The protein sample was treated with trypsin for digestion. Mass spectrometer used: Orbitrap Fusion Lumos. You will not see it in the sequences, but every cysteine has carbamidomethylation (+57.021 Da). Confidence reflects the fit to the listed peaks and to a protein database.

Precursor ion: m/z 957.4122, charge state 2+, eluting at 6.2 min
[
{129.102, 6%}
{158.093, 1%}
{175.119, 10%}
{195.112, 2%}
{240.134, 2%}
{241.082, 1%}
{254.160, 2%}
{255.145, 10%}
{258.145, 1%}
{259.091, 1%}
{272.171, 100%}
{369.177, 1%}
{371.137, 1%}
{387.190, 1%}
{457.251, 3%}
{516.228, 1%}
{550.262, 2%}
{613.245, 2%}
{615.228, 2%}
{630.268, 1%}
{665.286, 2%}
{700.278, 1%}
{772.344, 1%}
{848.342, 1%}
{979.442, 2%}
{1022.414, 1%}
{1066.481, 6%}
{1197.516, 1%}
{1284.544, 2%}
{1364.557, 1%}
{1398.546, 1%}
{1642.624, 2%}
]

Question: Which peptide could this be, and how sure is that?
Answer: KEEENSMSSNIDYDPR
Assignment confidence: very high
Alternatives: none close

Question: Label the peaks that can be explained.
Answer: 272.17: y2, 175.12: y1, 255.15: y2-NH3, 1066.48: y9, 240.13: b2-H2O, 1284.54: y11, 254.16: y2-H2O, 550.26: y4, 1642.62: b14, 979.44: y8, 613.25: b5-NH3, 665.29: y5, 387.19: b3, 1364.56: b12, 1197.52: y10, 848.34: b7, 516.23: b4, 259.09: internal EE, 700.28: b6-NH3, 369.18: b3-H2O, 1022.41: b9, 630.27: b5, 241.08: internal EE-H2O, 258.15: b2, 158.09: y1-NH3

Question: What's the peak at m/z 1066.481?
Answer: The peak at m/z 1066.481 is the ion y9, which here means the last 9 residues (SSNIDYDPR), charge 1+.